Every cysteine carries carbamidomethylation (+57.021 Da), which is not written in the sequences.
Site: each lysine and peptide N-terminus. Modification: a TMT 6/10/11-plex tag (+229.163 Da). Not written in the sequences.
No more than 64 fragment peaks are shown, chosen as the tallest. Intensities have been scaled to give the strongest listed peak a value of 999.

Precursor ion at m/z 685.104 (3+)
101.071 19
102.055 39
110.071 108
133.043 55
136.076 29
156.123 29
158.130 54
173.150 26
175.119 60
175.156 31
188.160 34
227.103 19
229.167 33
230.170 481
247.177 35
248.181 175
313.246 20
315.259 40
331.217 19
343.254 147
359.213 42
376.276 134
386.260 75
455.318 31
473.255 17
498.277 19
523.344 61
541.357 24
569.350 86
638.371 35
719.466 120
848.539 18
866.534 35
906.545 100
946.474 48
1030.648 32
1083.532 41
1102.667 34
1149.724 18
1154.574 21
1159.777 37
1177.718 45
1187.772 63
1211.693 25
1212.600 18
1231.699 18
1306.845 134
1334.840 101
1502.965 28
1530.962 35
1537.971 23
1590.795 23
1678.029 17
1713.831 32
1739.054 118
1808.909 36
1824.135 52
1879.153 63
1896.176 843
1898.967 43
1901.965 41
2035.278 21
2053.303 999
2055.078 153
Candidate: ENKKFPVFK - 90%
PTMs: only the fixed ones | Chemical formula: C87[13C]16H165N17[15N]4O21 | Calculated monoisotopic mass: 2052.2907 Da | Share of listed intensity explained: 44% | Cleavages seen: 6 of 8 | From protein: Cystatin-B (CSTB, P04080) | Location: 31-39 | Observed mass: 2052.290 Da | Stretches of unproven order: P6-V7
Marked peaks:
376.28,y1
523.34,y2
719.47,y4
866.53,y5
359.21,b1
473.26,b2
1187.77,b4
1334.84,b5
1530.96,b7
1678.03,b8
331.22,a1
1159.78,a4
1306.85,a5
1502.97,a7
2053.30,precursor
102.06,imm. E
230.17,whole tag

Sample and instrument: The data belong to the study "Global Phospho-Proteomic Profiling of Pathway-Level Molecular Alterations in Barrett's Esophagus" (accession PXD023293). The biological source of the sample is Homo sapiens. The protein sample was treated with trypsin for digestion. The peptides were measured on Q Exactive HF-X. These are deconvoluted peaks, so an ion of higher charge, the precursor included, can appear at its 1+ m/z.